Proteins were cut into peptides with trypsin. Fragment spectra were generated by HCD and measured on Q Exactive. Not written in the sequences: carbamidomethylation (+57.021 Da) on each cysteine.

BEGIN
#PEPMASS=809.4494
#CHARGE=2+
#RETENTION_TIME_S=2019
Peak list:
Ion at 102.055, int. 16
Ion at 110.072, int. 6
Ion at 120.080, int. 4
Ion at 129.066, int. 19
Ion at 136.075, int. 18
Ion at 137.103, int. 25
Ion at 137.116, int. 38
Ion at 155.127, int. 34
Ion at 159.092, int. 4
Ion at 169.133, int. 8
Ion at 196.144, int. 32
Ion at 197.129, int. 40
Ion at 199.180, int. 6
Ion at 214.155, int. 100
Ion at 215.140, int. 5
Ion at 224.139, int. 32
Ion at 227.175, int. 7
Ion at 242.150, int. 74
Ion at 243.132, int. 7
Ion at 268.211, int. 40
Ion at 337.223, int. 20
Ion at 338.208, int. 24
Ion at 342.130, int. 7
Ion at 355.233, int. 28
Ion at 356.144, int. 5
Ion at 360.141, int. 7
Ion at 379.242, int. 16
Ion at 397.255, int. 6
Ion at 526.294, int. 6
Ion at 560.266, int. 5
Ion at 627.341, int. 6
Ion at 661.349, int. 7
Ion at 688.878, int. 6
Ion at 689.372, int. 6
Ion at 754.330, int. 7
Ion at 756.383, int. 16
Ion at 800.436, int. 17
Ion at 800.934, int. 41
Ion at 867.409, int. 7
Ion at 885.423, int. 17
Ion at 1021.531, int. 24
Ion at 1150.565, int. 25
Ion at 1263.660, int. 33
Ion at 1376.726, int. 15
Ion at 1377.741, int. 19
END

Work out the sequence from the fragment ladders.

Precursor m/z 809.4494, charge 2+, neutral mass 1616.884 Da.

For the y series, read from the C-terminus and start from water plus a proton (19.018):
y1 155.127: +136.109 = K(+8.01)
y2 268.211: +113.084 = L/I
y3 397.255: +129.044 = E
y4 526.294: +129.039 = E
y5 627.341: +101.047 = T
y6 756.383: +129.042 = E
y7 885.423: +129.040 = E
y8 1021.531: +136.108 = K(+8.01)
y9 1150.565: +129.034 = E
y10 1263.660: +113.095 = L/I
y11 1376.726: +113.066 = L/I
From the final y ion to the full peptide (MH+): 241.17 = perhaps K + L/I (order unknown)

b series, N-terminal residue first, counted from a proton (1.007):
b2 242.150: +241.143 = perhaps L/I + Q (order unknown)
b3 355.233: +113.083 = L/I

The steps fix {241.143}LLEK(+8.01)EETEELK(+8.01), where a mass stands for residues that they leave open. L is written for L/I.

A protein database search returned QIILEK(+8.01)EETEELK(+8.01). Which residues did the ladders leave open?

QI weighs 241.143, for the gap of 241.143.
Its calculated mass is 1616.884 Da, and the precursor gives 1616.884.

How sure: firm
Fragment ions:
102.055  imm(E)
137.116  y1-H2O+
155.127  y1+
199.180  II-CO internal
214.155  a2+
215.140  LE-CO internal
224.139  b2-H2O+
227.175  II internal
242.150  b2+
243.132  LE internal
268.211  y2+
337.223  b3-H2O+
338.208  b3-NH3+
342.130  EET-H2O internal
355.233  b3+
360.141  EET internal
379.242  y3-H2O+
397.255  y3+
526.294  y4+
627.341  y5+
688.878  y11++
756.383  y6+
800.436  precursor-H2O++
800.934  precursor-NH3++
867.409  y7-H2O+
885.423  y7+
1021.531  y8+
1150.565  y9+
1263.660  y10+
1376.726  y11+